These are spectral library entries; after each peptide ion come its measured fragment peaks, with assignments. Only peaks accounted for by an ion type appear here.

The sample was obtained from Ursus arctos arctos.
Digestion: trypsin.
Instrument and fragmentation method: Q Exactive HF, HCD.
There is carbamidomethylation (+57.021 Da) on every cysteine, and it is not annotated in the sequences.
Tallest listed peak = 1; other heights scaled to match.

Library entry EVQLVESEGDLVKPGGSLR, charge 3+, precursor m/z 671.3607
175.119 0.202 [y1]
185.165 0.124 [internal LV-CO]
201.123 0.516 [a2]
211.108 0.278 [b2-H2O]
213.160 0.090 [internal LV]
214.155 0.134 [internal QL-CO]
228.135 0.095 [internal VQ]
229.118 0.211 [b2]
242.149 0.127 [internal QL]
339.166 1.000 [b3-H2O]
341.217 0.067 [internal VQL]
357.177 0.378 [b3]
375.234 0.142 [y3]
452.250 0.244 [b4-H2O]
470.260 0.147 [b4]
586.329 0.132 [y6]
614.339 0.183 [y12^2+]
657.855 0.490 [y13^2+]
713.369 0.252 [y14-H2O^2+]
722.375 0.633 [y14^2+]
771.909 0.521 [y15^2+]
828.452 0.245 [y16^2+]
1227.668 0.109 [y12]
1314.703 0.186 [y13]
1443.743 0.104 [y14]
Confidence: 99%

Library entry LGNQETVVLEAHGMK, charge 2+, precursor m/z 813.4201
129.103 0.175 [y1-H2O]
130.087 0.072 [y1-NH3]
147.113 0.095 [y1]
171.113 0.101 [b2]
172.072 0.059 [internal GN]
243.109 0.161 [internal NQ]
258.109 0.095 [internal QE]
285.155 0.204 [b3]
300.130 0.116 [internal GNQ]
335.175 0.258 [y3]
372.150 0.089 [internal NQE]
396.186 0.108 [b4-NH3]
413.212 0.149 [b4]
429.175 0.080 [internal GNQE]
454.226 0.057 [y4-H2O]
472.235 0.414 [y4]
525.232 0.108 [b5-NH3]
542.258 0.087 [b5]
543.272 0.487 [y5]
607.318 0.061 [y11^2+]
625.287 0.060 [b6-H2O]
654.308 0.068 [y6-H2O]
662.340 0.103 [y12-H2O^2+]
672.315 0.423 [y6]
724.366 0.068 [b7-H2O]
725.353 0.057 [b7-NH3]
728.365 0.053 [y13^2+]
785.398 0.759 [y7]
866.446 0.053 [y8-H2O]
884.467 0.976 [y8]
983.533 0.517 [y9]
1066.573 0.087 [y10-H2O]
1084.585 1.000 [y10]
1195.618 0.145 [y11-H2O]
1213.624 0.512 [y11]
1324.655 0.106 [y12-NH3]
1341.678 0.072 [y12]
Confidence: 99%

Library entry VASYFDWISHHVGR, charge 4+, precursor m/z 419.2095
120.081 1.000 [F immonium]
136.076 0.741 [Y immonium]
143.118 0.335 [a2]
159.092 0.800 [W immonium]
171.113 0.259 [b2]
175.118 0.115 [y1]
223.108 0.775 [internal SY-CO]
225.098 0.230 [internal SH]
232.140 0.220 [y2]
234.637 0.163 [y4^2+]
237.134 0.073 [internal HV]
240.134 0.160 [b3-H2O]
251.103 0.154 [internal SY]
258.144 0.135 [b3]
263.102 0.090 [internal FD]
274.119 0.175 [internal DW-CO]
302.113 0.166 [internal DW]
303.167 0.344 [y5^2+]
331.209 0.328 [y3]
346.683 0.480 [y6^2+]
426.165 0.074 [internal YFD]
449.182 0.070 [internal FDW]
451.242 0.067 [y4-NH3]
468.267 0.870 [y4]
487.752 0.075 [y8-NH3^2+]
496.265 0.171 [y8^2+]
553.779 0.197 [y9^2+]
605.326 0.301 [y5]
627.312 0.220 [y10^2+]
692.359 0.866 [y6]
805.442 0.306 [y7]
991.521 0.074 [y8]
Confidence: 99%